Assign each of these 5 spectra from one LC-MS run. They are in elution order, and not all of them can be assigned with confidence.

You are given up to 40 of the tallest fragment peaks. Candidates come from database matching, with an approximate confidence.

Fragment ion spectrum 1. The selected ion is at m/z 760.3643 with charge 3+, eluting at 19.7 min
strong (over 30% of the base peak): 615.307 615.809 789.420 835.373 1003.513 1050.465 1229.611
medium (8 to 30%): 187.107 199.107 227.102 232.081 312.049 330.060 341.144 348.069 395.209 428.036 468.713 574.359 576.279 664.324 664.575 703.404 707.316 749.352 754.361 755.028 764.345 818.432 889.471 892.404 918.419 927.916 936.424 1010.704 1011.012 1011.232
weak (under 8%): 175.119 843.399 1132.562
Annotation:
mz,ion
574.36,y5
703.40,y6
818.43,y7
889.47,y8
1003.51,y9
1132.56,y10
1229.61,y11
615.31,y11(2+)
576.28,b4
707.32,b5
764.35,b6
835.37,b7
936.42,b8
468.71,b8(2+)
1050.47,b9
843.40,y16-18(2+)
918.42,b8-18
754.36,precursor-18(3+)
199.11,PE-28 internal
227.10,PE internal
341.14,NPE internal
615.81,y11(2+) iso1
Call: [Formyl]-YREVMGATNPENADEGTIRK
Probability: 0.85
Modifications: formylation on the N-terminus; Elemental formula: C94H151N29O35S; Error: +2.7 ppm; Share of listed intensity explained: 68%; Residues the ladder does not order: Y1-V4, G16-K20

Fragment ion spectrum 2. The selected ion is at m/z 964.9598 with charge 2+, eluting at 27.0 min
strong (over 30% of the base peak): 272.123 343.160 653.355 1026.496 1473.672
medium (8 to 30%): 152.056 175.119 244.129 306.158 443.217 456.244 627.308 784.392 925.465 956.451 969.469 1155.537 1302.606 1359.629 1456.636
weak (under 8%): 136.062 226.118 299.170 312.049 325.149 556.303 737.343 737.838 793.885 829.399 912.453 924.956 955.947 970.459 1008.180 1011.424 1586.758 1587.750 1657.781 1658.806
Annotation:
mz,ion
175.12,y1
306.16,y2
443.22,y3
556.30,y4
653.36,y5
784.39,y6
912.45,y7
969.47,y8
1026.50,y9
1155.54,y10
1302.61,y11
1359.63,y12
1473.67,y13
737.34,y13(2+)
1586.76,y14
793.89,y14(2+)
1657.78,y15
829.40,y15(2+)
272.12,b3
343.16,b4
456.24,b5
627.31,b7
1456.64,y13-17
325.15,b4-18
244.13,a3
955.95,precursor-18(2+)
956.45,precursor-17(2+)
299.17,AIN internal
1587.75,y14 iso1
Call: [Formyl]-SGVAINGFEGGQMPLHMR
Probability: 0.90
Modifications: formylation on the N-terminus; Elemental formula: C82H129N25O25S2; Error: +0.9 ppm; Share of listed intensity explained: 90%; Residues the ladder does not order: S1-V3

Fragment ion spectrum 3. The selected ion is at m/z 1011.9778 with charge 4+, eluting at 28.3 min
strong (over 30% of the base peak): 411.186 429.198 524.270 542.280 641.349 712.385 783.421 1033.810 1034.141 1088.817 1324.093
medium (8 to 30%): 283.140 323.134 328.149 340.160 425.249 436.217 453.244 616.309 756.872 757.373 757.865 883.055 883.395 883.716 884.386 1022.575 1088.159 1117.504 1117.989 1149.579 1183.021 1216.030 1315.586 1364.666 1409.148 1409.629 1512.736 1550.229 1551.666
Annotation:
mz,ion
1149.58,y10
1512.74,y13
756.87,y13(2+)
1117.50,y19(2+)
1183.02,y20(2+)
1324.09,y23(2+)
883.06,y23(3+)
1409.15,y25(2+)
1550.23,y28(2+)
1033.81,y28(3+)
328.15,b3
429.20,b4
542.28,b5
641.35,b6
712.39,b7
783.42,b8
1088.16,b31(3+)
1315.59,y23-17(2+)
411.19,b4-18
524.27,b5-18
283.14,PNA internal
340.16,PNAG internal
453.24,PNAGL internal
757.37,y13(2+) iso1
883.40,y23(3+) iso1
1034.14,y28(3+) iso1
Call: [Formyl]-IADTLVAAYPNAGLPNAMGQYDEEPHETGHALHEWAK
Probability: 0.40

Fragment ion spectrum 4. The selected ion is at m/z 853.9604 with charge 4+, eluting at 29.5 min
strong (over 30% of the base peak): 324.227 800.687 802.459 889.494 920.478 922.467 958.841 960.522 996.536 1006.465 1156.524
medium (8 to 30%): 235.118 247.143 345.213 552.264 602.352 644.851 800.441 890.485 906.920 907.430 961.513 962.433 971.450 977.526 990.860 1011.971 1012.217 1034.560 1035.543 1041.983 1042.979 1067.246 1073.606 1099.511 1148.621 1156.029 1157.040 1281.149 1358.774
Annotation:
mz,ion
802.46,y6
889.49,y7
960.52,y8
1073.61,y9
644.85,y11(2+)
920.48,y16(2+)
1281.15,y23(2+)
958.84,y26(3+)
996.54,y27(3+)
324.23,PLI internal
552.26,PPDIE internal
Call: GSAPLIISLPHTGTDIPPDIESQLASPW[Dioxidation]LARK
Probability: 0.35

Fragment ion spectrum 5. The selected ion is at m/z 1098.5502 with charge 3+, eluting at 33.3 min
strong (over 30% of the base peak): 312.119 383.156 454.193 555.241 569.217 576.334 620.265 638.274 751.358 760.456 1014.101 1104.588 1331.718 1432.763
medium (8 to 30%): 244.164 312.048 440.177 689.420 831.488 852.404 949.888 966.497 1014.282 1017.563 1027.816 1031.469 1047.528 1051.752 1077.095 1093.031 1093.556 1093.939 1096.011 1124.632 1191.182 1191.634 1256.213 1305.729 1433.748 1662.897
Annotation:
mz,ion
576.33,y5
689.42,y6
760.46,y7
831.49,y8
1017.56,y10
1104.59,y11
1331.72,y14
1432.76,y15
312.12,b3
383.16,b4
454.19,b5
555.24,b6
638.27,b7-18
751.36,b8-18
852.40,b9-18
Call: [Formyl]-APDAATTLTLDAYATQTQTGGLSDAAALTNTLK
Probability: 0.40

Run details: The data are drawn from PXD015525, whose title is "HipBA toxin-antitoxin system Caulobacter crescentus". In terms of species, the sample is from Caulobacter vibrioides NA1000. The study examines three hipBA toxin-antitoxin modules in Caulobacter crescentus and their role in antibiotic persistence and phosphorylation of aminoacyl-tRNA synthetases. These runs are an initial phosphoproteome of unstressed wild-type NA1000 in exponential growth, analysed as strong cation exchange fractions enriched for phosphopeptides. Conditions of this sample: strain: NA1000; material: cells; genotype: wild type; time: exponential phase; medium: PYE; extract: SCX fraction, IMAC phosphopeptide enrichment. Cleavage enzyme: trypsin. Acquisition details: instrument Q Exactive, fragmentation HCD.